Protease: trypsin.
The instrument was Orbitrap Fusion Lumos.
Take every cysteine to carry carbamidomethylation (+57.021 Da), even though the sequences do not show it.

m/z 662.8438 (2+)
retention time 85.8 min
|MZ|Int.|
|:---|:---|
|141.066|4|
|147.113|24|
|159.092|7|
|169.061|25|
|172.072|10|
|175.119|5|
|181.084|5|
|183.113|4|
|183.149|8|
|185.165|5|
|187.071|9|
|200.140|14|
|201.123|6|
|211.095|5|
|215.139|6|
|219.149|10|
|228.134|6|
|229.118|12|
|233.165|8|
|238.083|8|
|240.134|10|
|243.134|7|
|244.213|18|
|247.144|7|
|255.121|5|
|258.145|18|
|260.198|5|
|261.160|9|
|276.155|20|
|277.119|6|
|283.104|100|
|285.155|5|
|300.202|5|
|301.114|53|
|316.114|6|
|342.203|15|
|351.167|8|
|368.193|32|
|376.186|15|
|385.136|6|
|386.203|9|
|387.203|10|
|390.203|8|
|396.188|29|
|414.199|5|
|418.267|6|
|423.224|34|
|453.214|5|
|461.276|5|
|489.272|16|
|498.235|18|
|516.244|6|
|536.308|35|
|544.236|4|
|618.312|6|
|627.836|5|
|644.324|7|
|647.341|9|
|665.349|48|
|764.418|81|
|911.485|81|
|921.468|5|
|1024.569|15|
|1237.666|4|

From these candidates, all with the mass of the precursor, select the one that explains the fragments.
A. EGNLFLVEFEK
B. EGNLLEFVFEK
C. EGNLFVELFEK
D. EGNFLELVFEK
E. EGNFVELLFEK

C; EGNLFVELFEK.

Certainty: 0.99
Fragment ions: 147.113 -> y1, 276.155 -> y2, 423.224 -> y3, 536.308 -> y4, 665.349 -> y5, 764.418 -> y6, 911.485 -> y7, 1024.569 -> y8, 187.071 -> b2, 301.114 -> b3, 414.199 -> b4, 258.145 -> y2-H2O, 647.341 -> y5-H2O, 169.061 -> b2-H2O, 283.104 -> b3-H2O, 396.188 -> b4-H2O, 544.236 -> b5-NH3, 386.203 -> a4, 172.072 -> int GN, 200.140 -> int NL-CO, 201.123 -> int VE-CO, 215.139 -> int EL-CO, 219.149 -> int FV-CO, 228.134 -> int NL, 229.118 -> int VE, 233.165 -> int LF-CO, 243.134 -> int EL, 247.144 -> int FV, 261.160 -> int LF, 277.119 -> int FE, 285.155 -> int GNL, 342.203 -> int VEL, 376.186 -> int FVE, 390.203 -> int ELF, 489.272 -> int LFVE